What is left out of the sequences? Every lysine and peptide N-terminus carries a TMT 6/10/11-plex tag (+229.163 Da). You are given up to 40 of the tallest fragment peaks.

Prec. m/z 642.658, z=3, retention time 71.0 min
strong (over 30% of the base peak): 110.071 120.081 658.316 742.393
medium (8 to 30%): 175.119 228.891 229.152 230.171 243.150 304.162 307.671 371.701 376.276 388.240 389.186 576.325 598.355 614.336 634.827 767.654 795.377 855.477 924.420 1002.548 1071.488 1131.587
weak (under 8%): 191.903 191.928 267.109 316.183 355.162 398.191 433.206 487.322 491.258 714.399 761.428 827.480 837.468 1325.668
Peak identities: 110.07 is imm. H; 120.08 is imm. F; 175.12 is y1; 230.17 is tag ion; 267.11 is internal EH; 304.16 is y2; 355.16 is internal PEQ; 388.24 is b2; 389.19 is y6-H2O 2+; 398.19 is y6 2+; 433.21 is y3; 614.34 is b4; 634.83 is b9 2+; 658.32 is y5; 714.40 is a5; 742.39 is b5; 795.38 is y6; 827.48 is a6; 837.47 is b6-H2O; 855.48 is b6; 924.42 is y7; 1002.55 is b7; 1071.49 is y8; 1131.59 is b8
Candidate sequences: {"GTPEQLFEHPQEER": 0.99}
Modifications: only the fixed ones
Monoisotopic mass: 1924.9482 Da
Intensity explained: 76%
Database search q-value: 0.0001
Protein match: Amino acid ABC transporter ATP-binding protein (glnQ, A0A0D6U531)
Position in protein: 224-237
Protein's organism: Lacticaseibacillus rhamnosus

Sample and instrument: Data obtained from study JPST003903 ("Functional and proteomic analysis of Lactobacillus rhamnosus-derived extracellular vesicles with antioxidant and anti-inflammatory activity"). Organism: Lacticaseibacillus rhamnosus. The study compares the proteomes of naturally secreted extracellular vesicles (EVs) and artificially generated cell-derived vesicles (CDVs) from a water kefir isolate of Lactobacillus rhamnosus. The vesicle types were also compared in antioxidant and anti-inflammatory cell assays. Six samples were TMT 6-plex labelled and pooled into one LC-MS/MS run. Recorded for this sample: strain: BS-Pro-8 (KCTC 15876BP); material: bacterial vesicles (extracellular vesicles and cell-derived vesicles, pooled); method: TMT 6-plex, nano-LC C18, Orbitrap Exploris 480; tmt channels: extracellular vesicles and cell-derived vesicles. Peptides were produced with trypsin as the protease. Frag. method: HCD.